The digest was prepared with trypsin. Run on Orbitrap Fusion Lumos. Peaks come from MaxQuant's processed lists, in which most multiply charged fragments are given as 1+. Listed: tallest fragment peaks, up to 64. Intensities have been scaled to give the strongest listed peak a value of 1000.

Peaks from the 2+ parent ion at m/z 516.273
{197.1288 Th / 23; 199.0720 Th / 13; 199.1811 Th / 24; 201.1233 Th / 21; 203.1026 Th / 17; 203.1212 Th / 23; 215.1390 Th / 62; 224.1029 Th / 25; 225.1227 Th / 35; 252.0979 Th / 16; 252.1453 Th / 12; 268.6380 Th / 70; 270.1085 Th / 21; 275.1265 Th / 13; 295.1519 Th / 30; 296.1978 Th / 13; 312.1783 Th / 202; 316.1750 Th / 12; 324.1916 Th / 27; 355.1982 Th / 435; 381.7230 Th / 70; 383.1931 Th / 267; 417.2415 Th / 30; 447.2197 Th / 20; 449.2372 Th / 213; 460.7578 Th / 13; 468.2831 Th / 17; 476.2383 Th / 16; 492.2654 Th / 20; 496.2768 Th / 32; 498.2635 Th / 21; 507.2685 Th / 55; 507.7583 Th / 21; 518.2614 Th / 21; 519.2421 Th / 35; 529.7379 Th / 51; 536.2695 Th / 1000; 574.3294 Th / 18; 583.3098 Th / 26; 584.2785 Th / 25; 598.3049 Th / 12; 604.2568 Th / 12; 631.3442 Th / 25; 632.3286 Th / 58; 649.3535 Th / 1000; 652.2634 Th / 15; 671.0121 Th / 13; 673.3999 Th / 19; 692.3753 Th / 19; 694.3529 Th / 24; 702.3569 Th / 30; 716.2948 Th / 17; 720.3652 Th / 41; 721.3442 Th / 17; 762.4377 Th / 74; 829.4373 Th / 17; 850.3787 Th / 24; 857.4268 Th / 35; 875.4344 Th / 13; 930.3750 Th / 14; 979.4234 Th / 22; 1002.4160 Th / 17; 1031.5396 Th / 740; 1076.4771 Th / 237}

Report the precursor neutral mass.
The calculation (m/z − 1.00728) × 2 returns 1030.531 Da.

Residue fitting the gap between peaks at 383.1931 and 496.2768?
Gap of 113.0837 observed, consistent with residue mass 113.0841 for leucine or isoleucine (L/I).

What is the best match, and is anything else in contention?
[Gln->pyro-Glu]-QSAIISHHR [very high, 99%]

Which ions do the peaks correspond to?
312.18	y2
449.24	y3
536.27	y4
268.64	y4(2+)
649.35	y5
762.44	y6
381.72	y6(2+)
417.24	y7(2+)
460.76	y8(2+)
199.07	b2
270.11	b3
383.19	b4
496.28	b5
583.31	b6
720.37	b7
857.43	b8
295.15	y2-17
518.26	y4-18
519.24	y4-17
631.34	y5-18
632.33	y5-17
316.18	y5-18(2+)
252.10	b3-18
702.36	b7-18
355.20	a4
468.28	a5
692.38	a7
829.44	a8
507.27	precursor-18(2+)
507.76	precursor-17(2+)
1031.54	precursor
201.12	IS internal
275.13	HH internal